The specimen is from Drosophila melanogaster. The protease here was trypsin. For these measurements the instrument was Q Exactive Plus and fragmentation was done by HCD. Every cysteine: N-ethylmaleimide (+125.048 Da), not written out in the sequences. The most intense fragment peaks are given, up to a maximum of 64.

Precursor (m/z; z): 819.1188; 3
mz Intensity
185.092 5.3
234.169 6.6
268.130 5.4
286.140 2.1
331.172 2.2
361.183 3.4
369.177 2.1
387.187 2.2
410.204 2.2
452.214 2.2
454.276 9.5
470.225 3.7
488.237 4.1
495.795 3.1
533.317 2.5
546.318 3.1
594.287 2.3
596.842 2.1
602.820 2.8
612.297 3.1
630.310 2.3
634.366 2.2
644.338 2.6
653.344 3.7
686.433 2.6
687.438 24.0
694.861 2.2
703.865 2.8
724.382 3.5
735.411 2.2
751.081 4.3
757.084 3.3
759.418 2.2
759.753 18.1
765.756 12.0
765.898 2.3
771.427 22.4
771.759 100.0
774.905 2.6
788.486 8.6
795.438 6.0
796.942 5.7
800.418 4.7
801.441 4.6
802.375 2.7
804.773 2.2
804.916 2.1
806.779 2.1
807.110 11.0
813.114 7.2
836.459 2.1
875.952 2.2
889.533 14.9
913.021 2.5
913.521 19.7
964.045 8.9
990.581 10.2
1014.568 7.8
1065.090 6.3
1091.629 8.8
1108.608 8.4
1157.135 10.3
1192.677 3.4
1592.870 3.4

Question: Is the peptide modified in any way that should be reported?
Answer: The answer is yes: a heavy SILAC label on K9, a heavy SILAC label on K20 and a heavy SILAC label on K24.

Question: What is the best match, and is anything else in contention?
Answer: AAPSTTTPK[+8.0142]PTTTTTTTTPK[+8.0142]PTTK[+8.0142] (almost certain, 99%)

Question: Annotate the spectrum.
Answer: 185.092: int. PS, 234.169: int. PK[+8.0142], 268.130: int. PST-H2O, 286.140: int. PST, 387.187: int. PSTT, 410.204: b5-H2O, 454.276: y4, 488.237: int. PSTTT, 495.795: y9++, 533.317: int. PK[+8.0142]PTT, 546.318: y10++, 596.842: y11++, 612.297: b7-H2O, 630.310: b7, 634.366: int. PK[+8.0142]PTTT, 687.438: y6, 724.382: b15-H2O++, 771.759: y22+++, 774.905: b16-H2O++, 788.486: y7, 795.438: y23+++, 796.942: y15++, 813.114: prec-H2O+++, 875.952: b18-H2O++, 889.533: y8, 913.521: y17++, 964.045: y18++, 990.581: y9, 1014.568: y19++, 1065.090: y20++, 1091.629: y10, 1108.608: y21++, 1157.135: y22++, 1192.677: y11, 1592.870: y15